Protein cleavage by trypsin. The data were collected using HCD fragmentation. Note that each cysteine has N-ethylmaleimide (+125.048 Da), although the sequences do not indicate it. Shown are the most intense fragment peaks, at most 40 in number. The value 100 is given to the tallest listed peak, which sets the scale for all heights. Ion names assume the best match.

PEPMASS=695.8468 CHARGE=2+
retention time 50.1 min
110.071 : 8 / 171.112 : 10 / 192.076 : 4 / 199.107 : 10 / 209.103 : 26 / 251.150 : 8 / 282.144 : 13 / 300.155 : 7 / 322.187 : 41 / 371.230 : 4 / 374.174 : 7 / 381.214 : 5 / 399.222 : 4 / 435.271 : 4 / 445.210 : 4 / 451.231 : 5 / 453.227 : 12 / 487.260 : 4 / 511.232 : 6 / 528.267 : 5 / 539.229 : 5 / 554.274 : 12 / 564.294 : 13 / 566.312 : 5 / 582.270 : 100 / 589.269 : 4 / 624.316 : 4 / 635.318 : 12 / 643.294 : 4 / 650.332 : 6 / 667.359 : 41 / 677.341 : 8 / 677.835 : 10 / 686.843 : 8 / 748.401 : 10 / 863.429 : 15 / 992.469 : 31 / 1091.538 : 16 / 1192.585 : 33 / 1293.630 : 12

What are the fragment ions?
635.32 y6 | 748.40 y7 | 863.43 y8 | 992.47 y9 | 1091.54 y10 | 1192.59 y11 | 1293.63 y12 | 199.11 b2 | 300.16 b3 | 399.22 b4 | 528.27 b5 | 643.29 b6 | 282.14 b3-18 | 381.21 b4-18 | 171.11 a2 | 371.23 a4 | 686.84 p-18^2+

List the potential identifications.
- PTTVEDLASMQAK	0.99

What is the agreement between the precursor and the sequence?
The calculated m/z equals 695.8478; accordingly, the error equals -1.4 ppm.

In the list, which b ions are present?
b2, b3, b4, b5 and b6.

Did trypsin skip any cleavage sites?
Zero missed sites.

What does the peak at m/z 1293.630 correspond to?
That peak, m/z 1293.630, is y12: the last 12 residues (TTVEDLASMQAK), charge 1+.